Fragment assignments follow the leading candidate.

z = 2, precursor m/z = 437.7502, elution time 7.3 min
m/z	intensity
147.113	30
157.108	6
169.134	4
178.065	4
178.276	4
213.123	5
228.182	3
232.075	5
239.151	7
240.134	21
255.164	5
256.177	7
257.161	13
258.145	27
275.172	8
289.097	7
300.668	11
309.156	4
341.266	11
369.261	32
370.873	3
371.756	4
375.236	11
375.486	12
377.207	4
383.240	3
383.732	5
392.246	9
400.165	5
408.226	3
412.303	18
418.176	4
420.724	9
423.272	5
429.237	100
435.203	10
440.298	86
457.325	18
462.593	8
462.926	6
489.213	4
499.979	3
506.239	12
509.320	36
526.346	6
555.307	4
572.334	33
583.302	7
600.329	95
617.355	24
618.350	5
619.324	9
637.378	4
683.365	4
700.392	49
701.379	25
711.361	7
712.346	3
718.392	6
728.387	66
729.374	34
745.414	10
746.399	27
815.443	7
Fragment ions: y1 = 147.113 | a2 = 228.182 | internal AC[Carbamidomethyl] = 232.075 | b2-NH3 = 239.151 | b2 = 256.177 | y2-H2O = 257.161 | y2-NH3 = 258.145 | y2 = 275.172 | internal C[Carbamidomethyl]Q = 289.097 | b5(2+) = 300.668 | a3 = 341.266 | b3 = 369.261 | a4 = 412.303 | y3-NH3 = 418.176 | b4-NH3 = 423.272 | precursor-NH3(2+) = 429.237 | y3 = 435.203 | b4 = 440.298 | y4-NH3 = 489.213 | y4 = 506.239 | a5 = 572.334 | b5-NH3 = 583.302 | b5 = 600.329 | y5 = 619.324 | a6 = 700.392 | b6-NH3 = 711.361 | y6 = 718.392 | b6 = 728.387
Call: RVIAC[Carbamidomethyl]QK (confident)
Mods: carbamidomethylation on C5
Precursor error: +0.4 ppm
Backbone bonds with an ion: 6 of 6
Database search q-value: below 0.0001
Order not fixed by the main ion series: none

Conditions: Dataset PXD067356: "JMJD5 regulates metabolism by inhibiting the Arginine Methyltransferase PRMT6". Species listed for the study: Homo sapiens and Mus musculus. Recorded for this sample: genotype: JMJD5 catalytically dead mutant. Protease used: trypsin. Measured on Orbitrap Fusion Lumos (HCD).